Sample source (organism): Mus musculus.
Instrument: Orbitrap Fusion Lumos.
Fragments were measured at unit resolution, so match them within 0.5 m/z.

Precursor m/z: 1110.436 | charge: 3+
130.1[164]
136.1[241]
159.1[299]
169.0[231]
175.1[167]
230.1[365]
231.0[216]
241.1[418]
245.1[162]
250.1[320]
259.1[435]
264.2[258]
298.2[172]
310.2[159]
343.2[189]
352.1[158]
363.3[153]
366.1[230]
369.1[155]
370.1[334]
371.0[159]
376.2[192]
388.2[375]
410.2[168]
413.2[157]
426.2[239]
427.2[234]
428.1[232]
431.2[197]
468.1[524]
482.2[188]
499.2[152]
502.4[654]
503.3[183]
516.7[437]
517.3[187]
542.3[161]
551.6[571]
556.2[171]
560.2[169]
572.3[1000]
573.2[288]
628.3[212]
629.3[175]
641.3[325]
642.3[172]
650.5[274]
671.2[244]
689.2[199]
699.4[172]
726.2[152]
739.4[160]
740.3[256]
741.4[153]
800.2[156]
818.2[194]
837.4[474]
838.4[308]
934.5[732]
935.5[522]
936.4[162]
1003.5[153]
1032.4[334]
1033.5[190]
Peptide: EEEWDEEEEEESDVPAPTS(ph)PPVS(ph)PVNSR (confidence 0.80) / EEEWDEEEEEESDVPAPT(ph)SPPVS(ph)PVNSR (confidence 0.15)
Too few site-determining ions to place the modification firmly.
From protein: Huntingtin (Htt, P42859)
Marked peaks, assuming the first:
130.1[164] <none>
136.1[241] <none>
159.1[299] <W immonium>
169.0[231] <none>
175.1[167] <y(1)>
230.1[365] <none>
231.0[216] <none>
241.1[418] <b(2)-H2O>
245.1[162] <y(2)-NH3>
250.1[320] <none>
259.1[435] <b(2)>
264.2[258] <none>
298.2[172] <none>
310.2[159] <none>
343.2[189] <none>
352.1[158] <none>
363.3[153] <none>
366.1[230] <none>
369.1[155] <none>
370.1[334] <b(3)-H2O or y(6)++>
371.0[159] <none>
376.2[192] <y(3)>
388.2[375] <b(3)>
410.2[168] <none>
413.2[157] <none>
426.2[239] <none>
427.2[234] <none>
428.1[232] <none>
431.2[197] <none>
468.1[524] <none>
482.2[188] <none>
499.2[152] <none>
502.4[654] <none>
503.3[183] <none>
516.7[437] <y(9)++>
517.3[187] <none>
542.3[161] <none>
551.6[571] <none>
556.2[171] <b(4)-H2O>
560.2[169] <none>
572.3[1000] <y(5)>
573.2[288] <y(5) 13C>
628.3[212] <none>
629.3[175] <none>
641.3[325] <y(6)-H3PO4>
642.3[172] <y(6)-H3PO4 13C>
650.5[274] <none>
671.2[244] <b(5)-H2O>
689.2[199] <b(5)>
699.4[172] <y(12)++>
726.2[152] <none>
739.4[160] <y(6)>
740.3[256] <y(7)-H3PO4>
741.4[153] <y(7)-H3PO4 13C>
800.2[156] <none>
818.2[194] <b(6)>
837.4[474] <y(8)-H3PO4>
838.4[308] <y(7)>
934.5[732] <none>
935.5[522] <y(8)>
936.4[162] <y(8) 13C>
1003.5[153] <none>
1032.4[334] <y(9)>
1033.5[190] <y(9) 13C>